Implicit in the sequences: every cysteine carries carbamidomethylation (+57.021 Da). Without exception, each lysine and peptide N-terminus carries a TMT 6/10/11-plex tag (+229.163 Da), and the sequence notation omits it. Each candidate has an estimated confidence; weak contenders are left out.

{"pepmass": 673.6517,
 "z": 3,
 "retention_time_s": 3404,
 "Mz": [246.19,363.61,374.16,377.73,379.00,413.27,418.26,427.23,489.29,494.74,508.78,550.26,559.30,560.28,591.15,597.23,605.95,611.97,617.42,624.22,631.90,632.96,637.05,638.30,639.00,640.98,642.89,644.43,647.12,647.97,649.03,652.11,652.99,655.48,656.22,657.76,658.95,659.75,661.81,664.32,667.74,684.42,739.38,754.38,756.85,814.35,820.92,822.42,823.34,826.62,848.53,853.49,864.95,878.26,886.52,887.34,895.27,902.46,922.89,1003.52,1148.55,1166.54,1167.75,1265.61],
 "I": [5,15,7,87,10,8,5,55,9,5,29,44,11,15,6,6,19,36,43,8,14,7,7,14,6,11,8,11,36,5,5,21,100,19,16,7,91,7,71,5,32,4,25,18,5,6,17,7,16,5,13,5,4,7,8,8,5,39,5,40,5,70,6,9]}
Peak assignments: 374.16 (y3), 489.29 (y4), 739.38 (y6), 902.46 (y7), 1003.52 (y8), 1166.54 (y9), 1265.61 (y10), 617.42 (b5), 754.38 (b6), 377.73 (b6^2+), 853.49 (b7), 508.78 (b8^2+), 559.30 (b9^2+), 640.98 (b10^2+), 684.42 (b11^2+), 823.34 (b13^2+), 922.89 (b15^2+), 1148.55 (y9-18), 822.42 (y14-18^2+), 550.26 (b9-18^2+), 631.90 (b10-18^2+), 756.85 (b12-18^2+), 814.35 (b13-18^2+), 427.23 (b7^2+ or b3-18), 667.74 (precursor-18^3+)
Leading candidate: GASGDHVYTYSYDAQR
Chance of being right: 0.99
Elemental formula: C85[13C]4H128N23[15N]O30; Monoisotopic mass: 2017.9333 Da; Share of listed intensity explained: 48%; Bonds covered: 10 of 15; Source protein: GPI ethanolamine phosphate transferase 1 (Pign, Q9R1S3); Residues: 148-163; Observed mass: 2017.933 Da

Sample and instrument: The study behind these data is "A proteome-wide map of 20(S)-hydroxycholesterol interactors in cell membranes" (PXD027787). Source species: Mus musculus. A biotinylated, photoreactive chemoproteomics probe mimicking the osteogenic oxysterol 20(S)-hydroxycholesterol was used to map its protein interactors in membranes of living mouse fibroblasts. Probe pulldowns with competition by 20(S)-hydroxycholesterol and related sterols were quantified by TMT multiplexing or label-free analysis. Sample conditions: strain: NIH3T3; material: cell lysate; extract: biotinylated 20(S)-hydroxycholesterol probe pulldown; method: TMT6plex labelling, real-time search. Protease used: trypsin. Method used for fragmentation: CID. The fragment scans are low resolution (about ±0.5 m/z).